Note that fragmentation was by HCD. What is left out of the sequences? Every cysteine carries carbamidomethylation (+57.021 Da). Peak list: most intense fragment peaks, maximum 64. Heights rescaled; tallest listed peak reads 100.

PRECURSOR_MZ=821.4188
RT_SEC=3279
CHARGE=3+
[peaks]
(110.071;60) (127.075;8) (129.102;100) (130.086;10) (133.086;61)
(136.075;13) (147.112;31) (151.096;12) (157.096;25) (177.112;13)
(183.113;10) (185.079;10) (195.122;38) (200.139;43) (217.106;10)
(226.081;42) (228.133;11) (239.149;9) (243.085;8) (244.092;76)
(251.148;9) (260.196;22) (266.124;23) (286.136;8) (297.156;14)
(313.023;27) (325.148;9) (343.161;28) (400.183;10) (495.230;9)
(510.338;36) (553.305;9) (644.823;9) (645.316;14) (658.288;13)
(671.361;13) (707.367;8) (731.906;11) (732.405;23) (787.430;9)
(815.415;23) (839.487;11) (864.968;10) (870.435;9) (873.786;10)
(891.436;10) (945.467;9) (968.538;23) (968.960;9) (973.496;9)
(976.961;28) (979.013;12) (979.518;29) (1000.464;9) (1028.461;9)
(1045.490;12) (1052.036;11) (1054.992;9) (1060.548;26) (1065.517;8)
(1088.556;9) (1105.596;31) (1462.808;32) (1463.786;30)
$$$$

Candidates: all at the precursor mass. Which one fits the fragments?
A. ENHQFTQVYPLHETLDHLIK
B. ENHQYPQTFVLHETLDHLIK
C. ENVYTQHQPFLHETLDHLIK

Candidate C: ENVYTQHQPFLHETLDHLIK.

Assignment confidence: firm
Fragment matches: 129.102 y(1)-H2O, 244.092 b(2), 110.071 imm H, 226.081 b(2)-H2O, 510.338 y(4), 1462.808 y(12), 1105.596 y(9), 147.112 y(1), 976.961 b(16)++, 343.161 b(3), 1060.548 y(17)++, 968.538 y(8), 815.415 precursor-H2O+++, 266.124 internal-QH, 260.196 y(2), 136.075 imm Y, 979.013 y(16)++, 1045.490 b(17)++, 1052.036 y(17)-NH3++, 731.906 y(12)++, 839.487 y(7), 130.086 y(1)-NH3, 787.430 y(13)-NH3++, 251.148 internal-LH, 553.305 y(9)++, 495.230 internal-TQHQ, 325.148 b(3)-H2O, 1088.556 y(9)-NH3, 707.367 y(17)+++